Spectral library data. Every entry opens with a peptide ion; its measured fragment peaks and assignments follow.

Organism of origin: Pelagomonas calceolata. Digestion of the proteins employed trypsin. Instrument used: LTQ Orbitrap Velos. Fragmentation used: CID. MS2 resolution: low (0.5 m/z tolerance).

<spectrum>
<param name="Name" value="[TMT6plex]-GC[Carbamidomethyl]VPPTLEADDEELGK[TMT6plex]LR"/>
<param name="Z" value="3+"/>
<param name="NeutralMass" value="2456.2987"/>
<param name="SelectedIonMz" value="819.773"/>
<peakList>
  <ion Mz="408.22" ab="104" assignment="y5^2+"/>
  <ion Mz="409.27" ab="58"/>
  <ion Mz="419.24" ab="113" assignment="a2"/>
  <ion Mz="447.25" ab="211" assignment="b2"/>
  <ion Mz="448.32" ab="78" assignment="b2 isotope"/>
  <ion Mz="455.25" ab="62"/>
  <ion Mz="463.91" ab="60"/>
  <ion Mz="472.76" ab="93" assignment="y6^2+"/>
  <ion Mz="518.35" ab="311" assignment="a3"/>
  <ion Mz="519.37" ab="96"/>
  <ion Mz="528.75" ab="91"/>
  <ion Mz="537.66" ab="569" assignment="y7^2+"/>
  <ion Mz="546.34" ab="319" assignment="b3"/>
  <ion Mz="547.32" ab="99" assignment="b3 isotope"/>
  <ion Mz="548.43" ab="57"/>
  <ion Mz="594.96" ab="338" assignment="y8^2+"/>
  <ion Mz="595.64" ab="92"/>
  <ion Mz="596.37" ab="64"/>
  <ion Mz="688.18" ab="182" assignment="y10^2+"/>
  <ion Mz="702.40" ab="61" assignment="y4"/>
  <ion Mz="724.39" ab="77"/>
  <ion Mz="752.69" ab="71" assignment="y11^2+"/>
  <ion Mz="770.26" ab="70"/>
  <ion Mz="790.06" ab="77"/>
  <ion Mz="839.47" ab="68"/>
  <ion Mz="908.74" ab="108"/>
  <ion Mz="947.87" ab="96" assignment="y15-H2O^2+ or y15-NH3^2+"/>
  <ion Mz="956.02" ab="61"/>
  <ion Mz="957.25" ab="1000"/>
  <ion Mz="1084.63" ab="59"/>
  <ion Mz="1086.27" ab="88" assignment="y17^2+"/>
  <ion Mz="1115.81" ab="60"/>
  <ion Mz="1142.38" ab="79" assignment="b17^2+"/>
  <ion Mz="1143.10" ab="85"/>
  <ion Mz="1149.96" ab="60"/>
  <ion Mz="1151.44" ab="885"/>
  <ion Mz="1188.81" ab="59" assignment="y8"/>
  <ion Mz="1269.75" ab="94" assignment="b10"/>
  <ion Mz="1384.75" ab="79" assignment="b11"/>
  <ion Mz="1385.71" ab="61" assignment="b11 isotope"/>
</peakList>
</spectrum>
How sure: 99%

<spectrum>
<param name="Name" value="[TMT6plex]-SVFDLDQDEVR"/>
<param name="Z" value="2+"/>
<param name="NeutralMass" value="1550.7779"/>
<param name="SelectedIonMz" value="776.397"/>
<peakList>
  <ion Mz="230.09" ab="84"/>
  <ion Mz="274.17" ab="234" assignment="y2"/>
  <ion Mz="317.18" ab="125" assignment="b1"/>
  <ion Mz="388.28" ab="75" assignment="a2"/>
  <ion Mz="403.24" ab="312" assignment="y3"/>
  <ion Mz="404.22" ab="63" assignment="y3 isotope"/>
  <ion Mz="416.33" ab="158" assignment="b2"/>
  <ion Mz="563.43" ab="115" assignment="b3"/>
  <ion Mz="628.35" ab="233" assignment="y5-H2O"/>
  <ion Mz="629.41" ab="195"/>
  <ion Mz="630.32" ab="59"/>
  <ion Mz="646.37" ab="709" assignment="y5"/>
  <ion Mz="647.38" ab="206" assignment="y5 isotope"/>
  <ion Mz="648.34" ab="56"/>
  <ion Mz="677.37" ab="59"/>
  <ion Mz="678.46" ab="1000" assignment="b4"/>
  <ion Mz="679.44" ab="273" assignment="b4 isotope"/>
  <ion Mz="744.40" ab="61" assignment="y6-NH3"/>
  <ion Mz="791.53" ab="130" assignment="b5"/>
  <ion Mz="874.53" ab="650" assignment="y7"/>
  <ion Mz="875.51" ab="271" assignment="y7 isotope"/>
  <ion Mz="906.55" ab="767" assignment="b6"/>
  <ion Mz="907.54" ab="346" assignment="b6 isotope"/>
  <ion Mz="908.57" ab="60"/>
  <ion Mz="989.50" ab="110" assignment="y8"/>
  <ion Mz="1136.61" ab="136" assignment="y9"/>
  <ion Mz="1137.54" ab="97" assignment="y9 isotope"/>
  <ion Mz="1149.65" ab="294" assignment="b8"/>
  <ion Mz="1150.66" ab="161" assignment="b8 isotope"/>
  <ion Mz="1235.66" ab="79" assignment="y10"/>
  <ion Mz="1278.69" ab="226" assignment="b9"/>
  <ion Mz="1279.73" ab="135" assignment="b9 isotope"/>
  <ion Mz="1322.70" ab="86"/>
  <ion Mz="1377.75" ab="74" assignment="b10"/>
  <ion Mz="1378.93" ab="57" assignment="b10 isotope"/>
  <ion Mz="1393.76" ab="72"/>
  <ion Mz="1394.81" ab="207"/>
  <ion Mz="1395.75" ab="123"/>
  <ion Mz="1396.73" ab="81"/>
  <ion Mz="1397.75" ab="70"/>
</peakList>
</spectrum>
How sure: 99%